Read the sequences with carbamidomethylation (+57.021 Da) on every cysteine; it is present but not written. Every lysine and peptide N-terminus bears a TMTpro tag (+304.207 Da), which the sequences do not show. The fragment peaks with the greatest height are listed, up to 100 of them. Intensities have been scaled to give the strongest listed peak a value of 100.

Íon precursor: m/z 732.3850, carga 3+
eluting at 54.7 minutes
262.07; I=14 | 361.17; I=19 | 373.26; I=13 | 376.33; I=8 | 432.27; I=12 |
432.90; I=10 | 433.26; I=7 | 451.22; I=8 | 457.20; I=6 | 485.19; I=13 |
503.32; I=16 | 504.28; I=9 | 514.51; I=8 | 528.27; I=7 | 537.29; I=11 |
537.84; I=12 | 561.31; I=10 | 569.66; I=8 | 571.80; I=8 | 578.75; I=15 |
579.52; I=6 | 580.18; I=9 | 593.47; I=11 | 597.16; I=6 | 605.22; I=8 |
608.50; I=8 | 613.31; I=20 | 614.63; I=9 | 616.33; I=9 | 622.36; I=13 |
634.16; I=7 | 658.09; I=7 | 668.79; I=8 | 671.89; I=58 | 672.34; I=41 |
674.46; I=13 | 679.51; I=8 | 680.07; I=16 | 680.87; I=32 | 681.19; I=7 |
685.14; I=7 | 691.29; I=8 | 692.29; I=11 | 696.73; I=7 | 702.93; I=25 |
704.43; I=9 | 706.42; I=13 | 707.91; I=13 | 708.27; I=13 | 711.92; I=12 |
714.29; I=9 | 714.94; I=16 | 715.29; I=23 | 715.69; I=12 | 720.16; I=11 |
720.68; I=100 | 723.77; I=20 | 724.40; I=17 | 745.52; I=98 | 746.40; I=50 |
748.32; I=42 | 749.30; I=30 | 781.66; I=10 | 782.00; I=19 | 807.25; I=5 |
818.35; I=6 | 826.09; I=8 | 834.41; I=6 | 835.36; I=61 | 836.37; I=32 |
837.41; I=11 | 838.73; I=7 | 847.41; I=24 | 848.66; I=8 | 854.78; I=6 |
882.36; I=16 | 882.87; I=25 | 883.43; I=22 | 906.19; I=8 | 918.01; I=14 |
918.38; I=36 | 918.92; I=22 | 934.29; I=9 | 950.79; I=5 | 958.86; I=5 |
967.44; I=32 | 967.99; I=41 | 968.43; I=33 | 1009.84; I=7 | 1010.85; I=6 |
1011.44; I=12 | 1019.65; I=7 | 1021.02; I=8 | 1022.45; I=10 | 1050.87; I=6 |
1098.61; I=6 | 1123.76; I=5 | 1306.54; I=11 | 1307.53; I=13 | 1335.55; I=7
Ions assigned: y2 (262.07), y3 (361.17), y4 (432.27), y5 (503.32), y7 (691.29), y8 (748.32), y9 (835.36), y10 (934.29), y13²⁺ (605.22), b2 (561.31), b3 (674.46), b4 (745.52), b11²⁺ (680.87), b12²⁺ (724.40), b14²⁺ (781.66), b17²⁺ (918.38), b18²⁺ (967.99), y6-H2O (616.33), y15-H2O (1335.55), b7-H2O (968.43), b10-H2O²⁺ (622.36), b11-H2O²⁺ (671.89), b16²⁺ or y19²⁺ (882.36), b4 M+1 (746.40), y9 M+1 (836.37)
Assignment: QQIAPSGSTSVSGGMAAVSR
Confidence: 99%
Modified residues: only the fixed ones
Elemental formula: C84[13C]7H156N26[15N]2O32S
Monoisotopic mass: 2194.1337 Da
Mass error: -0.2 ppm
Cleavages seen: 13 of 19
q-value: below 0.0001
Source protein: Uncharacterized protein (KY5_0722c, A0A291Q1W8)
Protein positions: 57-76
Measured neutral mass: 2194.133 Da

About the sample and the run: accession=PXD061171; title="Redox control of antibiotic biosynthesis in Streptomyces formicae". The sample was sourced from Streptomyces formicae. Experimental condition: material: whole-cell biomass; medium: SFM agar; time: 5 days growth. Digestion: trypsin. Instrument: Orbitrap Eclipse; fragmentation: CID. The fragment scans are low resolution (about ±0.5 m/z).